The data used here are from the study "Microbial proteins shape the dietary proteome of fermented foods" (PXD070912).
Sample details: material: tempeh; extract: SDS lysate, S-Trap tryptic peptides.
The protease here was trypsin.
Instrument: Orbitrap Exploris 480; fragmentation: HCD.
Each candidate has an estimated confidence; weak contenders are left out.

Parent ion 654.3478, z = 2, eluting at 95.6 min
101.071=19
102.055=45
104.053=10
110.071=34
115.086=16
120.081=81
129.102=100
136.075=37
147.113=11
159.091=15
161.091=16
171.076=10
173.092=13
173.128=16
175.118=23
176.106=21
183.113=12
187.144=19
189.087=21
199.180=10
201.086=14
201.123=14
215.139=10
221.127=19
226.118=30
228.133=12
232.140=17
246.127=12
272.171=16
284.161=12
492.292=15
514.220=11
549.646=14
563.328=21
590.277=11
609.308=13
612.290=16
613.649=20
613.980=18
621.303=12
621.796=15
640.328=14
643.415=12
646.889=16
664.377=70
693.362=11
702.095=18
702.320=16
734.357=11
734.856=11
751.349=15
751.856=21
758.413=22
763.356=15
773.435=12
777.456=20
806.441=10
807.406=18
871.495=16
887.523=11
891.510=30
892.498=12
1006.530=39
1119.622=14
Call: STLDNLTAFLGR, probability 0.99
Mods: none
Chemical formula: C57H94N16O19
Bond coverage: 9 of 11
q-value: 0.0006
Cleavage: one end was not made by the enzyme
Matched peaks: {"y1": 175.12, "y2": 232.14, "y4": 492.29, "y5": 563.33, "y6": 664.38, "y7": 777.46, "y8": 891.51, "y9": 1006.53, "y10": 1119.62, "b2": 189.09, "b2-H2O": 171.08, "b3-H2O": 284.16, "b5-NH3": 514.22, "a2": 161.09, "immonium F": 120.08}